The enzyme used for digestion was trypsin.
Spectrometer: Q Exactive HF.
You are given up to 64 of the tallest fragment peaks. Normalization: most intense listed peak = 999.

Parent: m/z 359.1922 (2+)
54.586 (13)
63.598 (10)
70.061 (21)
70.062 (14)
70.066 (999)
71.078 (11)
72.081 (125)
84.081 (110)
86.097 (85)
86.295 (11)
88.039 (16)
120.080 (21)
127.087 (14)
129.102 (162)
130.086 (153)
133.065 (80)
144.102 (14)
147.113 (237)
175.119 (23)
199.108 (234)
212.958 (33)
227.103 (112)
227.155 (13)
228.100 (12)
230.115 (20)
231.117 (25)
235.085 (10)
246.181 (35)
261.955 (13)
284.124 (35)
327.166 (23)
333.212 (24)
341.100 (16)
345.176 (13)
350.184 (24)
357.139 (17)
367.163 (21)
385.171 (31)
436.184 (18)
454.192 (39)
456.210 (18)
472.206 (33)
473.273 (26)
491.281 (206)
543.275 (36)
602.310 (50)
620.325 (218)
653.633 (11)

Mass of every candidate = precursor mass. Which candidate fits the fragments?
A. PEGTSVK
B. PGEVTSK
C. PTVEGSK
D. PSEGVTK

Choose A, PEGTSVK.

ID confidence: 99%
Peak assignments: [(70.066, "immonium P"), (72.081, "immonium V"), (84.081, "immonium K-NH3"), (129.102, "y(1)-H2O"), (130.086, "y(1)-NH3"), (147.113, "y(1)"), (199.108, "a(2)"), (227.103, "b(2)"), (246.181, "y(2)"), (284.124, "b(3)"), (333.212, "y(3)"), (345.176, "GTSV internal"), (350.184, "precursor-H2O++"), (367.163, "b(4)-H2O"), (385.171, "b(4)"), (454.192, "b(5)-H2O"), (472.206, "b(5)"), (473.273, "y(5)-H2O"), (491.281, "y(5)"), (602.310, "y(6)-H2O"), (620.325, "y(6)")]